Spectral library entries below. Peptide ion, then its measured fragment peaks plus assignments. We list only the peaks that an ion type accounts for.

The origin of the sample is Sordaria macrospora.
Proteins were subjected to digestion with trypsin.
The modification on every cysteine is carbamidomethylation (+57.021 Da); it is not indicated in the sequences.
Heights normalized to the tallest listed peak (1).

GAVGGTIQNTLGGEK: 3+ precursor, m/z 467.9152
'102.055': 0.14 [Imm-E]
'129.066': 0.37 [b(2)]
'129.102': 0.33 [y(1)-H2O]
'130.086': 0.17 [y(1)-NH3]
'147.113': 0.35 [y(1)]
'187.144': 0.36 [int TI-CO]
'198.087': 0.16 [int NT-H2O]
'215.139': 0.17 [int TI]
'216.098': 0.39 [int NT]
'228.133': 0.17 [b(3)]
'242.148': 0.14 [int IQ]
'311.170': 0.16 [int NTL-H2O]
'329.181': 0.14 [int NTL]
'333.176': 0.16 [y(3)]
'390.198': 1.00 [y(4)]
'425.212': 0.17 [b(6)-H2O]
'503.282': 0.55 [y(5)]
'604.330': 0.34 [y(6)]
'718.370': 0.65 [y(7)]
'829.405': 0.60 [y(8)-NH3]
'846.430': 0.29 [y(8)]
Posterior probability: 0.99

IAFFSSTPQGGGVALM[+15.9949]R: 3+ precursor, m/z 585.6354
'157.133': 0.33 [a(2)]
'175.119': 0.13 [y(1)]
'185.128': 0.36 [b(2)]
'198.124': 0.10 [int PQ-CO]
'219.113': 0.08 [int AF]
'226.118': 0.55 [int PQ]
'235.108': 0.08 [int FS]
'267.149': 0.18 [int FF-CO]
'295.144': 0.13 [int FF]
'322.154': 0.09 [y(2)]
'332.197': 0.20 [b(3)]
'366.180': 0.08 [int AFF]
'371.240': 0.11 [y(3)-CH4SO]
'382.175': 0.14 [int FFS]
'442.279': 0.35 [y(4)-CH4SO]
'453.212': 0.09 [int AFFS]
'492.751': 0.10 [y(10)-NH3^2+]
'506.277': 0.67 [y(4)]
'598.367': 0.16 [y(6)-CH4SO]
'655.391': 0.22 [y(7)-CH4SO]
'662.363': 0.17 [y(6)]
'712.407': 1.00 [y(8)-CH4SO]
'719.389': 0.24 [y(7)]
'736.366': 0.09 [b(7)-H2O]
'776.407': 0.96 [y(8)]
'840.471': 0.13 [y(9)-CH4SO]
'887.440': 0.12 [y(9)-NH3]
'904.472': 0.17 [y(9)]
'937.521': 0.33 [y(10)-CH4SO]
'1001.521': 0.92 [y(10)]
Posterior probability: 0.99